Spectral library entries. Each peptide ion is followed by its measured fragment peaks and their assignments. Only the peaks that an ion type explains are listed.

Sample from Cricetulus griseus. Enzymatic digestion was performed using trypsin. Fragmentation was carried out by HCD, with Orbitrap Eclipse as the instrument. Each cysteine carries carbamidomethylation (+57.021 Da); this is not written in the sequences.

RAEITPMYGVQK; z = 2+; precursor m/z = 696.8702
129.1021 [63] [y1-H2O] | 130.0862 [20] [y1-NH3] | 136.0756 [41] [imm. Y] | 147.1127 [45] [y1]
257.1608 [42] [y2-H2O] | 258.1448 [58] [y2-NH3] | 275.1715 [47] [y2] | 374.2404 [12] [y3]
431.2618 [28] [y4] | 481.7422 [15] [b8++] | 510.2536 [30] [b9++] | 571.3206 [38] [b5]
594.3259 [16] [y5] | 687.8616 [14] [precursor-H2O++] | 688.3563 [60] [precursor-NH3++] | 799.4133 [51] [b7]
822.4171 [25] [y7] | 934.4836 [12] [a8] | 962.4778 [36] [b8] | 1019.4987 [96] [b9]
1090.5729 [66] [a10] | 1118.5676 [100] [b10] | 1218.6335 [13] [a11] | 1246.6262 [51] [b11]
Confidence: confident, 99%

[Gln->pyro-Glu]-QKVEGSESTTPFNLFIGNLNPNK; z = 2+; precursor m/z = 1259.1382
212.1029 [17] [internal NP] | 240.1342 [10] [b2] | 261.1560 [10] [y2] | 321.1923 [12] [b3-H2O]
339.2031 [11] [b3] | 340.1987 [11] [y3-H2O] | 341.1822 [17] [y3-NH3] | 358.2088 [100] [y3]
359.1717 [7] [internal PFN] | 455.2256 [13] [y4-NH3] | 468.2455 [14] [b4] | 472.2525 [37] [y4]
585.3364 [10] [y5] | 619.3255 [8] [internal PFNLF] | 699.3793 [9] [y6] | 723.3334 [7] [b7-H2O]
732.4092 [8] [internal PFNLFI] | 739.3740 [7] [y7-NH3] | 741.3428 [12] [b7] | 756.4011 [70] [y7]
828.3741 [8] [b8] | 869.4851 [25] [y8] | 911.4122 [8] [b9-H2O] | 1012.4595 [21] [b10-H2O]
1016.5547 [40] [y9] | 1030.4700 [17] [b10] | 1129.6382 [12] [y10] | 1243.6799 [12] [y11]
1250.6302 [14] [precursor-NH3++] | 1470.7772 [11] [y13-NH3] | 1487.8016 [88] [y13] | 1501.7186 [8] [b14]
1588.8502 [18] [y14] | 1689.8971 [10] [y15] | 1776.9290 [14] [y16]
Confidence: confident, 99%

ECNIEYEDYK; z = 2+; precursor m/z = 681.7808
129.1023 [13] [y1-H2O] | 136.0757 [8] [imm. Y] | 147.1129 [15] [y1] | 272.0703 [41] [b2-H2O]
290.0809 [24] [b2] | 310.1766 [55] [y2] | 386.1138 [64] [b3-H2O] | 404.1241 [13] [b3]
408.1412 [10] [internal YED] | 425.2038 [24] [y3] | 499.1977 [15] [b4-H2O] | 554.2468 [23] [y4]
717.3102 [65] [y5] | 828.3421 [25] [y6-H2O] | 846.3527 [100] [y6] | 959.4368 [29] [y7]
1056.4562 [8] [y8-NH3] | 1073.4796 [43] [y8]
Confidence: confident, 99%